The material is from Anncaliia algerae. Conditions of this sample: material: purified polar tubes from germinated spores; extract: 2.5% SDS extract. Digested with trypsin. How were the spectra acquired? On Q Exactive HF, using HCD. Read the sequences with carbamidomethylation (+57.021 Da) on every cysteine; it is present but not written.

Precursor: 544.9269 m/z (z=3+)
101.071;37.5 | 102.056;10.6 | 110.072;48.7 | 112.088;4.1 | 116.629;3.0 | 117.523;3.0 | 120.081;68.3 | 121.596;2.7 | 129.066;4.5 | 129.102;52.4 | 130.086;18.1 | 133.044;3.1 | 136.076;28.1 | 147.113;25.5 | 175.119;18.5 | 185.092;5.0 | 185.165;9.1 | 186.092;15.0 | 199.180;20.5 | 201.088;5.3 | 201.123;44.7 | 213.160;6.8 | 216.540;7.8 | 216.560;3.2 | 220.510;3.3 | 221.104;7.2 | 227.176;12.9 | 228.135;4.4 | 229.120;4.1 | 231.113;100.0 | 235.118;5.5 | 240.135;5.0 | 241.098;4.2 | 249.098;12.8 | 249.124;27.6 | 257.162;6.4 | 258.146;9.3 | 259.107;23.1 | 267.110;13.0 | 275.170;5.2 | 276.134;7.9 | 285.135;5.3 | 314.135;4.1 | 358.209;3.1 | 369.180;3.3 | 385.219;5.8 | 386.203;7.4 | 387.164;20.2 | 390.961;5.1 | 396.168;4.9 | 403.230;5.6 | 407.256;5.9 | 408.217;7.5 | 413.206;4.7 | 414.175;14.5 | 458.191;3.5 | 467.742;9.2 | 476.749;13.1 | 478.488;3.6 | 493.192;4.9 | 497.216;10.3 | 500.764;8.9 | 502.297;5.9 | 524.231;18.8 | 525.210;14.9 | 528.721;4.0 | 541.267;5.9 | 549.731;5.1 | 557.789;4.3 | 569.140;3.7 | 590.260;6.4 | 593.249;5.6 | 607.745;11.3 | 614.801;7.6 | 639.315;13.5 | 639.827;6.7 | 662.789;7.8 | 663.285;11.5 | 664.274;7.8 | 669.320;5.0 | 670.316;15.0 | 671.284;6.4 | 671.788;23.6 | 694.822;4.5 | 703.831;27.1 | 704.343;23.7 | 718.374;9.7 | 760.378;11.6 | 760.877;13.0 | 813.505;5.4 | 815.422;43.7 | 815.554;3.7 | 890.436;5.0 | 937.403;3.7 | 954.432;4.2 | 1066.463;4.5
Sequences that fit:
  EFQFEHPSEVQQK, probability 99%
Modifications: none | Chemical formula: C73H105N19O24 | Calculated mass: 1631.7580 Da | Mass error: +0.5 ppm | Explained intensity: 44% | Species: Anncaliia algerae | Order not fixed by the main ion series: E1-Q3, S8-E9
What each peak is: immonium F at 120.08 | y1-H2O at 129.10 | immonium H at 110.07 | y7 at 815.42 | immonium Q at 101.07 | a2 at 249.12 | y1 at 147.11 | b2-H2O at 259.11 | b3-H2O at 387.16 | y1-NH3 at 130.09 | y11-NH3^2 at 670.32 | int FEH at 414.18 | y8^2 at 476.75 | a1 at 102.06 | y6 at 718.37 | y2-NH3 at 258.15 | y8-H2O^2 at 467.74 | y10^2 at 614.80 | y7^2 at 408.22 | y3-NH3 at 386.20 | y2-H2O at 257.16 | y4 at 502.30 | y9^2 at 541.27 | y3-H2O at 385.22 | y3 at 403.23 | y2 at 275.17 | int PSEVQQ at 669.32 | int FEH-H2O at 396.17 | int PSEV at 413.21 | int PSE at 314.14